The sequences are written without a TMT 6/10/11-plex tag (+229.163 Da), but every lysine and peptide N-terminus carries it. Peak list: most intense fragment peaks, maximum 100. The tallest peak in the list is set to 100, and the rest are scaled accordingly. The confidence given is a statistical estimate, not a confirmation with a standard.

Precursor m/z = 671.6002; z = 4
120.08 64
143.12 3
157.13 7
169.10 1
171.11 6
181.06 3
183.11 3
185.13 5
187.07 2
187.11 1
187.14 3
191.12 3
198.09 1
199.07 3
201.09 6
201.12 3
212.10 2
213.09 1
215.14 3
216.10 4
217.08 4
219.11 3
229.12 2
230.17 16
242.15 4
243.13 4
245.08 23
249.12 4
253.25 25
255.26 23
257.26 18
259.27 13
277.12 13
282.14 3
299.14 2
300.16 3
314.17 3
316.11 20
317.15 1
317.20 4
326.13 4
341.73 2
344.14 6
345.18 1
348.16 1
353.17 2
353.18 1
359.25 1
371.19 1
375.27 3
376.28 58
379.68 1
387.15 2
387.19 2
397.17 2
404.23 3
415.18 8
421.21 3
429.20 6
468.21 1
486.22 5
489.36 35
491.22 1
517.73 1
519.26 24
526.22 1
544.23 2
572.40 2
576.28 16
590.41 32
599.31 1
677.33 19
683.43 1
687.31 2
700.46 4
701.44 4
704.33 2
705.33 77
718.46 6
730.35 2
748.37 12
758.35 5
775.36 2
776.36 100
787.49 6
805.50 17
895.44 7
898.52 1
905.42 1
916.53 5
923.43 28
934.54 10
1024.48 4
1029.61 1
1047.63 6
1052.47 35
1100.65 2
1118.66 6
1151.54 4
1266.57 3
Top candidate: SSDGEAFEVDEAVALESQTIK - 99%
Modified residues: only the fixed ones; Monoisotopic mass: 2682.3642 Da; Bond coverage: 18 of 20; Neutral mass: 2682.372 Da; Order not shown by the fragments: E11-V13
Annotated peaks:
- 120.08: imm(F)
- 143.12: internal AV-CO
- 157.13: internal AL-CO
- 171.11: internal AV
- 185.13: internal AL
- 187.07: internal GE
- 187.14: internal TI-CO
- 191.12: internal AF-CO
- 198.09: internal SQ-H2O
- 199.07: internal ES-H2O
- 201.09: internal EA
- 201.12: internal EV-CO
- 215.14: internal TI
- 216.10: internal SQ
- 217.08: internal ES
- 219.11: internal AF
- 229.12: internal EV
- 230.17: whole tag
- 242.15: internal AVA
- 243.13: internal LE
- 245.08: internal DE
- 249.12: internal FE-CO
- 277.12: internal FE
- 282.14: internal EAV-H2O
- 299.14: internal SQT-H2O
- 300.16: internal EAV
- 314.17: internal ALE
- 316.11: internal DEA
- 317.15: internal SQT
- 317.20: b1
- 326.13: internal EVD-H2O
- 344.14: internal EVD
- 348.16: internal EAF
- 359.25: y1-NH3
- 371.19: internal EAVA
- 376.28: y1
- 404.23: b2
- 415.18: internal VDEA
- 489.36: y2
- 491.22: internal FEVD
- 519.26: b3
- 572.40: y3-H2O
- 576.28: b4
- 590.41: y3
- 677.33: a5
- 687.31: b5-H2O
- 700.46: y4-H2O
- 701.44: y4-NH3
- 705.33: b5
- 718.46: y4
- 748.37: a6
- 758.35: b6-H2O
- 776.36: b6
- 787.49: y5-H2O
- 805.50: y5
- 895.44: a7
- 905.42: b7-H2O
- 916.53: y6-H2O
- 923.43: b7
- 934.54: y6
- 1024.48: a8
- 1029.61: y7-H2O
- 1047.63: y7
- 1052.47: b8
- 1100.65: y8-H2O
- 1118.66: y8
- 1151.54: b9
- 1266.57: b10

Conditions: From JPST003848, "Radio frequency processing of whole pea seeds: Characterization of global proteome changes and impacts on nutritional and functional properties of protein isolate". Origin (species): Lathyrus oleraceus subsp. oleraceus. Yellow pea seeds were treated with radio frequency processing and the protein isolate was analysed by TMT-labelled global proteomics. Runs are fractions of two TMT plexes; the mixed conditions are labelled within each run. Proteins were proteolysed with trypsin. Acquisition instrument: Q Exactive.